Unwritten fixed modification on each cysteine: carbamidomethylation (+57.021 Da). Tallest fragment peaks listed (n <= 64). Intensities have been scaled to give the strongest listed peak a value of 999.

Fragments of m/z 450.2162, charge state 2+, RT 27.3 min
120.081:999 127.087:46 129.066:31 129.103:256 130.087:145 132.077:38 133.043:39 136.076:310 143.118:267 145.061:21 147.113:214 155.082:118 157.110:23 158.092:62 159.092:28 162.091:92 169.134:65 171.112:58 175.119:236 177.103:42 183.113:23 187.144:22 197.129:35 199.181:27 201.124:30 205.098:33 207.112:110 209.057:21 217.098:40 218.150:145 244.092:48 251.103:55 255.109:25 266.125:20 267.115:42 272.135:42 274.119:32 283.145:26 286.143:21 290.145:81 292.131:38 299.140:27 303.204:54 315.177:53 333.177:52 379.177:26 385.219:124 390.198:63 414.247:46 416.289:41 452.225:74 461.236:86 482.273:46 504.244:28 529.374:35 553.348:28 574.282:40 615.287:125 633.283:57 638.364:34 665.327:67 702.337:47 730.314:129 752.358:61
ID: FSGFAGDAK (confidence 99%)
Calculated mass: 898.4185 Da | Error: -0.7 ppm | Share of listed intensity explained: 45% | From protein: DNA repair protein RadA (radA, B4EWX4) | Stretches of unproven order: none
Peak labels:
| m/z | ion |
|---|---|
| 120.081 | imm F |
| 129.103 | y1-H2O |
| 130.087 | y1-NH3 |
| 147.113 | y1 |
| 201.124 | y2-NH3 |
| 207.112 | a2 |
| 217.098 | b2-H2O |
| 218.150 | y2 |
| 244.092 | int(AGD) |
| 274.119 | b3-H2O |
| 292.131 | b3 |
| 333.177 | y3 |
| 390.198 | y4 |
| 461.236 | y5 |
| 665.327 | y7 |
| 752.358 | y8 |

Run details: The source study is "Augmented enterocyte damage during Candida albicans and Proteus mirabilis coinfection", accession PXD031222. The study's record names Candida albicans and Proteus mirabilis HI4320. Digested with trypsin. These spectra were measured on Q Exactive HF.